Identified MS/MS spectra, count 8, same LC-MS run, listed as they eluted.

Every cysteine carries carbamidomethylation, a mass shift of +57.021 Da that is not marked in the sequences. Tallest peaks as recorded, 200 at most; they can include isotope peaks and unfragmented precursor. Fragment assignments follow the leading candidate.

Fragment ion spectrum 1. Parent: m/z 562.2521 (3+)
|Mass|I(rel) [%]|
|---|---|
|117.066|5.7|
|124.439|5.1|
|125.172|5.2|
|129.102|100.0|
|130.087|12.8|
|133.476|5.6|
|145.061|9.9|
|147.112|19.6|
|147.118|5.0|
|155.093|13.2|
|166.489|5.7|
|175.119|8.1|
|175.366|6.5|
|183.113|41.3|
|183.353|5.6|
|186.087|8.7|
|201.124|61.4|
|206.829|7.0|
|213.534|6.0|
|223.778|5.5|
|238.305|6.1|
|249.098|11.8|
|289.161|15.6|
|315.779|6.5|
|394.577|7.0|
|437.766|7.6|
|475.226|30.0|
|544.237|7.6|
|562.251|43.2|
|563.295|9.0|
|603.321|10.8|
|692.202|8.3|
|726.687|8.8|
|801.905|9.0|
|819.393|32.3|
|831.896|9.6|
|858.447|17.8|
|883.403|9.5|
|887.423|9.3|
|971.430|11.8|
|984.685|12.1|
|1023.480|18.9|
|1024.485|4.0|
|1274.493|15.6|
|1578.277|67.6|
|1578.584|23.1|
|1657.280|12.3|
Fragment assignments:
  175.119 y1
  289.161 y2
  475.226 y4
  603.321 y5
  819.393 y7
  1023.480 y9
  201.124 a2
  562.251 precursor(3+)
  1024.485 y9 isotope
Sequence: EVSGSSDGFSEKGENR
Estimated confidence: 0.90

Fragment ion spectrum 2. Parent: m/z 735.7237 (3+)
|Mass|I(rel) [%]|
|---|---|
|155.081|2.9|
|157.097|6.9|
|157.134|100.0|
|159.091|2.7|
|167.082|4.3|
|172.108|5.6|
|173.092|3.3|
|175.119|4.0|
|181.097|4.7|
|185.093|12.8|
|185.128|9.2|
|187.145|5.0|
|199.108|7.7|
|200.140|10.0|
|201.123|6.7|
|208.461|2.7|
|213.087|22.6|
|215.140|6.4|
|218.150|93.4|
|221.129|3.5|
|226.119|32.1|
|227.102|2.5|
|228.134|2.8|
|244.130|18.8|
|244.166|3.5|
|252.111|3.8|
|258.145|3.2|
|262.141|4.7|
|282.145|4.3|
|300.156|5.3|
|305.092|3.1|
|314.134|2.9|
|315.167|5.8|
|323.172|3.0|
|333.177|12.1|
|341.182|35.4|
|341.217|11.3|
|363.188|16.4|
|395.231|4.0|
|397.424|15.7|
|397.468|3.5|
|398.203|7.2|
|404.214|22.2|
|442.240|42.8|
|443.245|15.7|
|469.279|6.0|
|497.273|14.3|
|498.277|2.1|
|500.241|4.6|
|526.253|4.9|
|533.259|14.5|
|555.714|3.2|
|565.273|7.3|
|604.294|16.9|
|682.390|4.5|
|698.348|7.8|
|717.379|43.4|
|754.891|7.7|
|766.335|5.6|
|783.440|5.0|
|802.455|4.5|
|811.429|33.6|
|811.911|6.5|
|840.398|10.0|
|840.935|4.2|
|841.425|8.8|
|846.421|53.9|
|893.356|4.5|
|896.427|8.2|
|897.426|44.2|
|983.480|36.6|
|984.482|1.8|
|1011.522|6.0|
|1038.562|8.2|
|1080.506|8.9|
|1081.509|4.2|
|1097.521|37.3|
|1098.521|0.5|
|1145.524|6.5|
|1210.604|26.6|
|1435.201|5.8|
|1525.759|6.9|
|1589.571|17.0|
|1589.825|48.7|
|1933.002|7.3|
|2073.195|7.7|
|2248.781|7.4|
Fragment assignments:
  218.150 y2
  333.177 y3
  404.214 y4
  533.259 y5
  604.294 y6
  717.379 y7
  846.421 y8
  983.480 y9
  1097.521 y10
  1210.604 y11
  840.935 y16(2+)
  185.128 b2
  200.140 y2-18
  201.123 y2-17
  315.167 y3-18
  1080.506 y10-17
  157.134 a2
  157.097 internal-GV
  185.093 internal-PD-28
  213.087 internal-PD
  228.134 internal-IN
  244.130 internal-DK
  252.111 internal-NH
  341.182 internal-PDK
  341.217 internal-IIN
  398.203 internal-PDKG
  497.273 internal-PDKGV
  498.277 internal-PDKGV isotope
  984.482 y9 isotope
  1081.509 y10-17 isotope
  1098.521 y10 isotope
Sequence: AIPDKGVNSIINHELAEADAK
Estimated confidence: 0.98

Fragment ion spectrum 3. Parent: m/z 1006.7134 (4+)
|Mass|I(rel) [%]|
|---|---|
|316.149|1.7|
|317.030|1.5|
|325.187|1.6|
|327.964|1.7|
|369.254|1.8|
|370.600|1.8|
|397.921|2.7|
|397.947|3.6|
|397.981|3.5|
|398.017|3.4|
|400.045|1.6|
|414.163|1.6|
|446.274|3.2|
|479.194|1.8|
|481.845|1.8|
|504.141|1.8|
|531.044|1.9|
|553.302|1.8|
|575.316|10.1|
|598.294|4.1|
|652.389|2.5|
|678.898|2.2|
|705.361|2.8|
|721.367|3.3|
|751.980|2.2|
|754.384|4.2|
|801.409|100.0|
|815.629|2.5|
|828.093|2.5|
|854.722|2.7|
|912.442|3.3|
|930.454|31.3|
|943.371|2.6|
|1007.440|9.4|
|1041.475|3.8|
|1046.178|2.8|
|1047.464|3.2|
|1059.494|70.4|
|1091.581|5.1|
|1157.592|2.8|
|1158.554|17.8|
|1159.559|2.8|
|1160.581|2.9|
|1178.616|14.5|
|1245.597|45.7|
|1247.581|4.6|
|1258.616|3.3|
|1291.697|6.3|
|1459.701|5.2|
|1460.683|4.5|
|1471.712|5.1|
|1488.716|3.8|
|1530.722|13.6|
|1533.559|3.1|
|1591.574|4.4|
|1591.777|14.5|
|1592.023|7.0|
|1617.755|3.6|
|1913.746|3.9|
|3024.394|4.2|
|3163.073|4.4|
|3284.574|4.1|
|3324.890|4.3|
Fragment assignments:
  446.274 y4
  575.316 y5
  801.409 y7
  930.454 y8
  1059.494 y9
  1158.554 y10
  1245.597 y11
  1459.701 y13
  1530.722 y14
  1258.616 b11
  1488.716 b13
  1617.755 b14
  912.442 y8-18
  1041.475 y9-18
  325.187 b3-18
  553.302 b5-18
  1471.712 b13-17
  316.149 internal-SVE
  1159.559 y10 isotope
Sequence: QLTVEKVEDESMVEQQDGDM(ox)SVADVSVEEPEESIAR
Estimated confidence: 0.85

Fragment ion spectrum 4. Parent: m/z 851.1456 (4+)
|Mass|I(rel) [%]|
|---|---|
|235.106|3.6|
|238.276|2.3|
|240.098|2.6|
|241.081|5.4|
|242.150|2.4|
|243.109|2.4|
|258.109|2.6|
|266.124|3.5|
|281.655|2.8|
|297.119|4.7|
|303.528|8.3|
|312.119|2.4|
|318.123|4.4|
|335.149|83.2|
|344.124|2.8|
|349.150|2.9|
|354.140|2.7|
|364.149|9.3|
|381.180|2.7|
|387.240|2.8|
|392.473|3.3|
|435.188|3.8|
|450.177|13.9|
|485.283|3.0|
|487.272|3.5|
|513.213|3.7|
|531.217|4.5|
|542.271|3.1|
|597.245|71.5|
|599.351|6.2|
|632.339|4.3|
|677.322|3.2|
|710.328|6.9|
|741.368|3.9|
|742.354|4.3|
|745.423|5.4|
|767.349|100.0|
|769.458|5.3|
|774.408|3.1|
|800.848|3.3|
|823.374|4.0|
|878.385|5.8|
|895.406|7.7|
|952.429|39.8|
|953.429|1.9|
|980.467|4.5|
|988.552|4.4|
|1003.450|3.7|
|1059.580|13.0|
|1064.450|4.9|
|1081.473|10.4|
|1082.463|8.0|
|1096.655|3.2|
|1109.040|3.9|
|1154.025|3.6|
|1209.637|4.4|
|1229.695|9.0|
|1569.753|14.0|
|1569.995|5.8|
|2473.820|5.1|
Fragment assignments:
  335.149 y2
  450.177 y3
  597.245 y4
  710.328 y5
  767.349 y6
  895.406 y7
  952.429 y8
  1081.473 y9
  364.149 b3
  435.188 b4
  677.322 b6
  1003.450 b8
  318.123 y2-17
  878.385 y7-17
  1064.450 y9-17
  531.217 b5-18
  235.106 internal-YA
  240.098 internal-QE-18
  242.150 internal-QL
  243.109 internal-GQG
  258.109 internal-QE
  266.124 internal-HQ
  349.150 internal-YAN
  542.271 internal-HQLY
  953.429 y8 isotope
Sequence: AEYANKYYTSEFIHQLYAQEGQGIFDCR
Estimated confidence: 0.90

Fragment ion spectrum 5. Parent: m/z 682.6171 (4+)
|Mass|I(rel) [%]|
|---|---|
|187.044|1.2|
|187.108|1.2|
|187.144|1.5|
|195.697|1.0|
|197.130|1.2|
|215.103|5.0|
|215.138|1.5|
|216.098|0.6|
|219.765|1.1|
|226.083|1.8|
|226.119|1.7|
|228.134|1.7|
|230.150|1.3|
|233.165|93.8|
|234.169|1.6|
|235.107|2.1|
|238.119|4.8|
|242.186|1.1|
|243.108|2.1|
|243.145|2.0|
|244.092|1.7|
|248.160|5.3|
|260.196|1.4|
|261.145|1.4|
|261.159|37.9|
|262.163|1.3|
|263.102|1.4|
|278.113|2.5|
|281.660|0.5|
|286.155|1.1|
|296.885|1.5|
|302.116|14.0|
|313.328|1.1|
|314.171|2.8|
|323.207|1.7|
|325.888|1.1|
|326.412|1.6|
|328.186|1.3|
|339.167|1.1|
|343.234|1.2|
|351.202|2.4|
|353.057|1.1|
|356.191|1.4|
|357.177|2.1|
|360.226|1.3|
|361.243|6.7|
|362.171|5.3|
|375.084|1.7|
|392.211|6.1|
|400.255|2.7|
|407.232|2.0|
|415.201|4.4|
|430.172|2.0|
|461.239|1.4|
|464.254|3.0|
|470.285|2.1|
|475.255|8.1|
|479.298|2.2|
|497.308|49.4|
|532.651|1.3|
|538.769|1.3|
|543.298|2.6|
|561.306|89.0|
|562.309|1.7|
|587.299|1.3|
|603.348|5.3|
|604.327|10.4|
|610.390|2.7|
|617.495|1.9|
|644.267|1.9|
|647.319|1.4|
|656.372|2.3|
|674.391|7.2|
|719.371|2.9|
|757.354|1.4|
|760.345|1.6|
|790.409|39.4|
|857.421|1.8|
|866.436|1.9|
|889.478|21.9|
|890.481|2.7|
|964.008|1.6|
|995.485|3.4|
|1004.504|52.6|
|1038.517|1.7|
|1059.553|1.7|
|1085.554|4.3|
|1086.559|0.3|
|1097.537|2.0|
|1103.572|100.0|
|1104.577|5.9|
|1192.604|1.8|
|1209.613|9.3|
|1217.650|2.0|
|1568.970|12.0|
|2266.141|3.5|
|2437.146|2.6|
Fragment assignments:
  260.196 y2
  407.232 y3
  464.254 y4
  561.306 y5
  674.391 y6
  719.371 b6
  866.436 b7
  995.485 b8
  1209.613 b10
  242.186 y2-18
  343.234 y3-64
  400.255 y4-64
  497.308 y5-64
  610.390 y6-64
  562.309 y5 isotope
Sequence: IAYNKEFETLKVDFLNQLPGM(ox)LK
Estimated confidence: 0.90

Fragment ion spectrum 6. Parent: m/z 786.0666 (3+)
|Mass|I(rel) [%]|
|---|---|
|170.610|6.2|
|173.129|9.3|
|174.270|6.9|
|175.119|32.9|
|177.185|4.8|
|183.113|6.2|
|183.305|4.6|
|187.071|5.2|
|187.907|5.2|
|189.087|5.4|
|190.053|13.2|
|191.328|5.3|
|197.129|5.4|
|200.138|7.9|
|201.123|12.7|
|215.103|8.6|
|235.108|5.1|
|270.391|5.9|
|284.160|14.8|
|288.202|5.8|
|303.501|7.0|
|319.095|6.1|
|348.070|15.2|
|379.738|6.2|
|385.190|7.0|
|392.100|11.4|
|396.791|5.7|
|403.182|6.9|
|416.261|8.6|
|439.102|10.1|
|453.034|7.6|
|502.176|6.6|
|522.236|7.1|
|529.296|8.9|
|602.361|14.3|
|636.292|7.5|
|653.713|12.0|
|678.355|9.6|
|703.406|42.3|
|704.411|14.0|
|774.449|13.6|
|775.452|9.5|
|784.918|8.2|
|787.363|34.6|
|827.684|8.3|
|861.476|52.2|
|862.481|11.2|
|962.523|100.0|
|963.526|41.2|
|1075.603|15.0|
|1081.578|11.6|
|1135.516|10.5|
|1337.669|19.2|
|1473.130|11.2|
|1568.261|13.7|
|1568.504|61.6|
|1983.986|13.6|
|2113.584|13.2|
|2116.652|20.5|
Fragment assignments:
  175.119 y1
  288.202 y2
  602.361 y5
  703.406 y6
  774.449 y7
  861.476 y8
  962.523 y9
  1075.603 y10
  201.123 b2
  529.296 y10-18(2+)
  183.113 b2-18
  284.160 b3-18
  173.129 a2
  189.087 internal-ST
  215.103 internal-VD
  403.182 internal-STVD
  704.411 y6 isotope
  775.452 y7 isotope
  862.481 y8 isotope
  963.526 y9 isotope
Sequence: LSTVDSSTEVDFITSATSNILR
Estimated confidence: 0.90

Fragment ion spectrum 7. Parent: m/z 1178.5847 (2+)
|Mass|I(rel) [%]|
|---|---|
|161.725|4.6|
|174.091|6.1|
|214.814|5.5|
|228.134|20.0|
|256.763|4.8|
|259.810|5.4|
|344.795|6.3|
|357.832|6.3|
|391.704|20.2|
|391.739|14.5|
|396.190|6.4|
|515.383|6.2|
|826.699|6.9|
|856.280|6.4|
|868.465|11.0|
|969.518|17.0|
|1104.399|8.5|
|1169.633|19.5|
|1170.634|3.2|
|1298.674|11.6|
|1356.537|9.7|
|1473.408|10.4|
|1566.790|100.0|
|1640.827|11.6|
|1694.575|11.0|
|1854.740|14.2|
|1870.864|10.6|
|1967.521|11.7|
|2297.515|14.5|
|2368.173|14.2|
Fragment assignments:
  868.465 y8
  969.518 y9
  1169.633 y11
  1298.674 y12
  1640.827 y15
  228.134 b2
  1170.634 y11 isotope
Sequence: INIEDMNDLESITGGVFIGYR
Estimated confidence: 0.90

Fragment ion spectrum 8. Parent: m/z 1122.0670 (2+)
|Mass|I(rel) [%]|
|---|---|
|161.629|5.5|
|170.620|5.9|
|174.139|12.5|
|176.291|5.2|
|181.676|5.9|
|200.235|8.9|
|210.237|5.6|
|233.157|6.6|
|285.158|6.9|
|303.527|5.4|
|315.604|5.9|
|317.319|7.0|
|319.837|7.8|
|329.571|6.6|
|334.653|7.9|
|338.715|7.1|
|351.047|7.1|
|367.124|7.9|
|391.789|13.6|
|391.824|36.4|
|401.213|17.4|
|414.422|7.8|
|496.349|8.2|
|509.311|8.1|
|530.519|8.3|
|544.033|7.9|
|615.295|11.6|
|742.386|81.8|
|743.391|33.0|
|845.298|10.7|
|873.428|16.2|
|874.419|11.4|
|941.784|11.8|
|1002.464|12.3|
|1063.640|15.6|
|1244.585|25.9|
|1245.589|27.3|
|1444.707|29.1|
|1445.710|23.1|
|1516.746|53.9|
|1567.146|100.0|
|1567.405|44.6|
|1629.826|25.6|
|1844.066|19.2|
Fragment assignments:
  401.213 y3
  742.386 y6
  873.428 y7
  1002.464 y8
  1244.585 y10
  1444.707 y12
  615.295 b6
  743.391 y6 isotope
  1245.589 y10 isotope
  1445.710 y12 isotope
Sequence: IATDDVLATVLEEMPPFPER
Estimated confidence: 0.90

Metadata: The sample under study is from Schistosoma mansoni. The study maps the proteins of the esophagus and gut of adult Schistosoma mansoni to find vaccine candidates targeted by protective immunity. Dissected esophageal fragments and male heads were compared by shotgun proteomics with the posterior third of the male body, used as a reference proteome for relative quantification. The sample: material: esophageal fragment; time: adult, 45 days after mouse infection. Proteins were subjected to digestion with trypsin.